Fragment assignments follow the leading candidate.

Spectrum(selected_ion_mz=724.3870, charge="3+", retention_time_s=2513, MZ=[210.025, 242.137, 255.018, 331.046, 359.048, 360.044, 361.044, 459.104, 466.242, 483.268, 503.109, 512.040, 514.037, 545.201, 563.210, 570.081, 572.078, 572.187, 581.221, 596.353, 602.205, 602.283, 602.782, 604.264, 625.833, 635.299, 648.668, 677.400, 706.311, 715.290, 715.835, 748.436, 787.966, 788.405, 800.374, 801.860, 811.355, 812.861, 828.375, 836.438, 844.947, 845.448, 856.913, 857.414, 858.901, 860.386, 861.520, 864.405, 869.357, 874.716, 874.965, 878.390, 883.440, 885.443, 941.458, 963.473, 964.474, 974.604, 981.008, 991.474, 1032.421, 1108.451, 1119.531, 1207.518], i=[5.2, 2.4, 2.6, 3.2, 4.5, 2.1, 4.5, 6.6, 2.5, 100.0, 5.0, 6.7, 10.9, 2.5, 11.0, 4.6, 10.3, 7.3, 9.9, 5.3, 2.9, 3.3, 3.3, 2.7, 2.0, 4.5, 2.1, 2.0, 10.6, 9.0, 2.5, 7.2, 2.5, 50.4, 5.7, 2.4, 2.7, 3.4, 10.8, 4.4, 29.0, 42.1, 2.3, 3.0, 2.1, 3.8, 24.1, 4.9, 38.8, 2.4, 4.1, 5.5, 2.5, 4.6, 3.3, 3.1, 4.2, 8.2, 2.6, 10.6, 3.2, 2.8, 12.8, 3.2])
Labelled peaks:
* 483.268 = y(4)
* 242.137 = y(4)^2
* 596.353 = y(5) +L
* 981.008 = y(19)^2
* 677.400 = b(7)
* 748.436 = b(8) +A
* 861.520 = b(9) +I
* 974.604 = b(10) +I
* 466.242 = y(4)-NH3
Top candidate: PLPGIQAAIIDDAGNELPPNR
Reliability: 90%
Mods: none
Elemental formula: C95H155N27O31
Monoisotopic mass: 2170.1382 Da
Error: +0.4 ppm
Cleavages seen: 7 of 20
Observed mass: 2170.139 Da

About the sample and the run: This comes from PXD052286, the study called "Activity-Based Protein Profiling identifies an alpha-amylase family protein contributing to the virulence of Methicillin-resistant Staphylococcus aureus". Origin (species): Staphylococcus aureus. Conditions of this sample: strain: USA300 JE2; material: cells; medium: tryptic soy agar with 100 mM MgCl2; time: 24 h growth; extract: streptavidin enrichment of probe-labelled proteins. Proteins were cut into peptides with trypsin. Fragmentation was carried out by CID, with LTQ Orbitrap as the instrument.